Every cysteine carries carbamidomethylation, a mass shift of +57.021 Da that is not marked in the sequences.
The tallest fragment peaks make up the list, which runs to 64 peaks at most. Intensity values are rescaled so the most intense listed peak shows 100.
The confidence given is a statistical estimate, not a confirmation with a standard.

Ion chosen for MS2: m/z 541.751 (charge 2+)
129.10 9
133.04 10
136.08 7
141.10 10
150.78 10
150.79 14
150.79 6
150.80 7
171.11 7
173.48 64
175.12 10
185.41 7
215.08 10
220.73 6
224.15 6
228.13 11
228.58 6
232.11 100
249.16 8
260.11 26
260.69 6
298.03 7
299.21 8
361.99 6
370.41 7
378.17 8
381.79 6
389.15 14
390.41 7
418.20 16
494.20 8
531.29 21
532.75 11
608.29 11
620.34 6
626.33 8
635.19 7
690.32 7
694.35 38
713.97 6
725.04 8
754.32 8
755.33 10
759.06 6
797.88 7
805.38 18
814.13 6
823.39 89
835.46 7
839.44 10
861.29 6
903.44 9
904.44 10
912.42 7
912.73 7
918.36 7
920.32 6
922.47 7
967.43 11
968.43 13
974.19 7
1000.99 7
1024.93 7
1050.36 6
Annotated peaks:
| m/z | ion |
|---|---|
| 175.12 | y1 |
| 418.20 | y3 |
| 531.29 | y4 |
| 694.35 | y5 |
| 823.39 | y6 |
| 922.47 | y7 |
| 260.11 | b2 |
| 389.15 | b3 |
| 805.38 | y6-H2O |
| 133.04 | a1 |
| 232.11 | a2 |
| 532.75 | parent-H2O++ |
| 136.08 | immonium Y |
Likeliest peptide: CVEYLNER
Reliability: almost certain, 99%
Modified residues: only the fixed ones; Residues the ladder does not order: N6-E7
Likely also present: IGGVM[Oxidation]IM[Oxidation]GDR/2 at m/z 540.76, with b2 171.11, b3 228.13, y4 494.20, y6 754.32, y9 967.43

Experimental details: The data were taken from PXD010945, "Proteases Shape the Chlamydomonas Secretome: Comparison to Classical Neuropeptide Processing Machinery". Organism: Chlamydomonas reinhardtii. Sample details: material: soluble secretome of mating gametes; extract: SDS-PAGE gel slice, tryptic digest. The proteins were cleaved with trypsin. Run on Orbitrap Fusion, fragmented with HCD.